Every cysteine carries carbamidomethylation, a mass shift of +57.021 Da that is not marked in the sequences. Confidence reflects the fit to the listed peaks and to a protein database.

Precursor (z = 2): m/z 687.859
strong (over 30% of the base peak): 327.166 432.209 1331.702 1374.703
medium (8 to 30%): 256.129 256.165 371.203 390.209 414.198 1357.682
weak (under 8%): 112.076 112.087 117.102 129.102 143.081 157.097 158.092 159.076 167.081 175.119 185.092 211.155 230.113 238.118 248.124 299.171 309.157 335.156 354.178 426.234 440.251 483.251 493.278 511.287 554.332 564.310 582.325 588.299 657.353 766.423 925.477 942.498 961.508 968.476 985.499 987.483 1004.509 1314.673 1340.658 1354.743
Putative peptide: RVDQLK[+43.0058]SDQSR 0.40
Peaks accounted for: 112.087 -> imm(R-NH3), 158.092 -> y1-NH3, 175.119 -> y1, 354.178 -> b3-NH3, 371.203 -> b3, 390.209 -> y3, 766.423 -> b6-NH3, 968.476 -> b8-NH3, 985.499 -> b8, 987.483 -> y8-NH3, 1004.509 -> y8, 1374.703 -> p

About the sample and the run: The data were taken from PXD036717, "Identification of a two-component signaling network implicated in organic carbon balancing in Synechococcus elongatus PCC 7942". Taxon: Synechococcus elongatus PCC 7942 = FACHB-805. Conditions of this sample: strain: PCC 7942; material: cells; genotype: sucrose export strain (CscB-SPS); extract: streptavidin-enriched biotinylated proteins; comparison: RpaA-APEX2 bait versus parent strain without fusion. The protease here was trypsin. MS used: Q Exactive. Multiply charged fragments may be listed at their singly charged m/z, since the data were charge-deconvoluted.